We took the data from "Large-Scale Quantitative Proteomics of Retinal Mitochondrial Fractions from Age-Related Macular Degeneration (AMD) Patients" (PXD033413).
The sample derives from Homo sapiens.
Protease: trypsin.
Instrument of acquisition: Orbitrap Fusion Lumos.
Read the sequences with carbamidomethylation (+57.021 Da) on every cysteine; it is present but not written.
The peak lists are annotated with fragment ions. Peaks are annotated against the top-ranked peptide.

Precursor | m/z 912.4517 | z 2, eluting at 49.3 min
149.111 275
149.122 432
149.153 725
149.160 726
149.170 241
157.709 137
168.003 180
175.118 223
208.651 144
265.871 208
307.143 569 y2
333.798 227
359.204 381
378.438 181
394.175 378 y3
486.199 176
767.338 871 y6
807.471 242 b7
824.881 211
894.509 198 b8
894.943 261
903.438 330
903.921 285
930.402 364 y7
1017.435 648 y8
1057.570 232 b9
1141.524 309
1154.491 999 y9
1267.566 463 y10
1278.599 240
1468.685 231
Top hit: KVESIIHSYPEFSCK
ID confidence: 99%
Modified residues: only the fixed ones | Calculated monoisotopic mass: 1822.8924 Da | Measured neutral mass: 1822.889 Da